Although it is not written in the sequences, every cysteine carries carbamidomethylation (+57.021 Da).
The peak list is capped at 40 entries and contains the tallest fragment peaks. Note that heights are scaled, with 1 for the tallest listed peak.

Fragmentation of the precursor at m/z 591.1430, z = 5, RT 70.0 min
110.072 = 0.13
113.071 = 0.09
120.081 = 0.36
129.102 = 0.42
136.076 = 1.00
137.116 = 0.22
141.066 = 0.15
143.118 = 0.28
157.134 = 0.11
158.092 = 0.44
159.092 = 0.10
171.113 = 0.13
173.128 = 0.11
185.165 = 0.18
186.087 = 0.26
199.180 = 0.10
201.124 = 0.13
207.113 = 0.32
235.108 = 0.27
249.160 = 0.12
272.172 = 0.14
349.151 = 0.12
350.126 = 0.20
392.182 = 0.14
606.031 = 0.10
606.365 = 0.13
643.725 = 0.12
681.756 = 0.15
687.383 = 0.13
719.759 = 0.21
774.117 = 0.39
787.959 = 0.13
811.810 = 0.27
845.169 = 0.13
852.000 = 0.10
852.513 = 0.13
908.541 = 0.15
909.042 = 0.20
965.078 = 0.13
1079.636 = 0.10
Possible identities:
- NAYAVLYDIILKNFEKLKKPRGETK [0.90]
Molecular formula: C137H223N35O37 | Monoisotopic mass: 2950.6644 Da | Error: +4.8 ppm | Source protein: Proteasome activator complex subunit 1 (PSME1, Q06323) | Species: Homo sapiens | Neutral mass: 2950.679 Da
Marked peaks: 120.081 is immonium F | 129.102 is y1-18 | 136.076 is immonium Y | 143.118 is internal-AV-28 | 158.092 is a2 | 171.113 is internal-AV | 186.087 is b2 | 207.113 is internal-AY-28 | 235.108 is internal-AY | 349.151 is b3 | 392.182 is internal-LYD | 606.031 is y15^3+ | 606.365 is y15^3+ isotope | 643.725 is y16^3+ | 687.383 is y6 | 719.759 is y18^3+ | 774.117 is y19^3+ | 787.959 is y13^2+ | 811.810 is y20^3+ | 852.000 is y14^2+ | 908.541 is y15^2+ | 909.042 is y15^2+ isotope | 965.078 is y16^2+

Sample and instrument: The sample analysed here came from Homo sapiens. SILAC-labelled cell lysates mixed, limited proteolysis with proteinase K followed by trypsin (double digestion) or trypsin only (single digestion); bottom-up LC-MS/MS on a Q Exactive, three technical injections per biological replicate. Sample conditions: material: cell lysate; method: SILAC, Q Exactive; silac pair: MCF-10A vs MCF-7. The sample was digested using trypsin. Dissociation method: HCD.